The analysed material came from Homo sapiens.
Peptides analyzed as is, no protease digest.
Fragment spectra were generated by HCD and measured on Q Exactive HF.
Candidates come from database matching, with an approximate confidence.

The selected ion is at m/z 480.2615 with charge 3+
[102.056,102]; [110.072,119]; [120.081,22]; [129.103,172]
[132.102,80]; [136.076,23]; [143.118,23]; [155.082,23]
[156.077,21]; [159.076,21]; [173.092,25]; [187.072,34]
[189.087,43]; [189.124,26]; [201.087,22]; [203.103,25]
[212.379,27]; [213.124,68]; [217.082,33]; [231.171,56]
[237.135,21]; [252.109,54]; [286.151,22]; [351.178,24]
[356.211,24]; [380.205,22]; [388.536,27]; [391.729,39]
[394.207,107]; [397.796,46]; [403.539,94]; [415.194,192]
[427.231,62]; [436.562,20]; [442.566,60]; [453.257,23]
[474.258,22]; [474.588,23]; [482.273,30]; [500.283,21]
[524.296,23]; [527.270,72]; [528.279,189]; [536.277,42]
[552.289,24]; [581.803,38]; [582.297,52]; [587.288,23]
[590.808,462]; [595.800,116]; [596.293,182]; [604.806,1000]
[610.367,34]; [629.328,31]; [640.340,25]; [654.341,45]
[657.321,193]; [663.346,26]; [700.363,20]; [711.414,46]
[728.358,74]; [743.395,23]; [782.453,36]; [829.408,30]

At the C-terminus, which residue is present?
It is leucine or isoleucine (L/I).

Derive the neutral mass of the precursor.
1437.763 Da, i.e. (m/z − 1.00728) × 3.

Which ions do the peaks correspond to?
y1 = 132.102, y2 = 231.171, y4 = 482.273, y5 = 610.367, y6 = 711.414, y6²⁺ = 356.211, y7 = 782.453, y7²⁺ = 391.729, b2 = 286.151, b3 = 415.194, b4 = 528.279, b5 = 657.321, b6 = 728.358, b7 = 829.408, b9²⁺ = 536.277, b10²⁺ = 604.806, b11²⁺ = 654.341, b9-H2O²⁺ = 527.270, b10-H2O²⁺ = 595.800, b10-NH3²⁺ = 596.293, a4 = 500.283, a5 = 629.328, a6 = 700.363, precursor-H2O³⁺ = 474.258, precursor-NH3³⁺ = 474.588, internal AT-H2O = 155.082, internal AT = 173.092, internal EA = 201.087, internal HV = 237.135, internal NH = 252.109, internal NHV = 351.178, internal KNH = 380.205, E immonium = 102.056, H immonium = 110.072

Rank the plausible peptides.
#1 REEIEATKNHVL - 0.99

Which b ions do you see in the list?
b2, b3, b4, b5, b6, b7, b9, b10 and b11.